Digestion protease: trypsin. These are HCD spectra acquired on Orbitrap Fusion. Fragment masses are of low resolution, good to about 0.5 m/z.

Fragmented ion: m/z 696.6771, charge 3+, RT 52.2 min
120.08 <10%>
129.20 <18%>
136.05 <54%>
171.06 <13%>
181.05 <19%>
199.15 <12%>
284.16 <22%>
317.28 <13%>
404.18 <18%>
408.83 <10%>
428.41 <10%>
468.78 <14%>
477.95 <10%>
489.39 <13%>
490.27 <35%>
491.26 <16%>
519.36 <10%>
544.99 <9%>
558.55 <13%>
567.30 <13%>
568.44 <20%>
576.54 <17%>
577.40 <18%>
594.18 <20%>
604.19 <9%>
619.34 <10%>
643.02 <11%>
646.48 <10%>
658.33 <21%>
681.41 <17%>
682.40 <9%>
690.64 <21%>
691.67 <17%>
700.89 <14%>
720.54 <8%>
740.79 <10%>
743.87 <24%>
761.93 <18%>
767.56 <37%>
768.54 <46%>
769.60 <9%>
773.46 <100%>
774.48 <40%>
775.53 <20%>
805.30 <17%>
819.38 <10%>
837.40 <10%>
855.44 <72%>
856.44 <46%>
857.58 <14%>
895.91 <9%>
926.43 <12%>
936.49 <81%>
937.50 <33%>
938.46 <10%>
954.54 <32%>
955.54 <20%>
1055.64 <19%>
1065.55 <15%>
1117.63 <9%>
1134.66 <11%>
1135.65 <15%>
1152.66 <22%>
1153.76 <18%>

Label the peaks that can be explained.
317.28 y3, 404.18 y4, 567.30 y5, 284.16 y5++, 681.41 y6, 768.54 y7, 855.44 y8, 428.41 y8++, 954.54 y9, 477.95 y9++, 1055.64 y10, 1152.66 y11, 490.27 b4, 773.46 b7, 936.49 b8, 1134.66 b10, 837.40 y8-H2O, 129.20 a1, 468.78 b8++ or y9-H2O++, 658.33 b6 or y12++, 136.05 imm. Y, 682.40 y6 13C, 769.60 y7 13C, 774.48 b7 13C, 937.50 b8 13C, 955.54 y9 13C, 1153.76 y11 13C

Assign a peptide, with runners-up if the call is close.
RYGLPADYPTVSSNYSAAR (confidence 99%)

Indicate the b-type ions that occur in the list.
b4, b7, b8 and b10.

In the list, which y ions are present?
y3, y4, y5, y6, y7, y8, y9, y10 and y11.

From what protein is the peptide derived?
Transcriptional regulator, Ros/MucR family (TK0001_0853, A0A1P8QNA9), residues 105 to 123; the same sequence is also encoded elsewhere (other genes: 1).

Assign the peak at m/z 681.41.
m/z 681.41 represents y6, namely the last 6 residues (NYSAAR), charge 1+.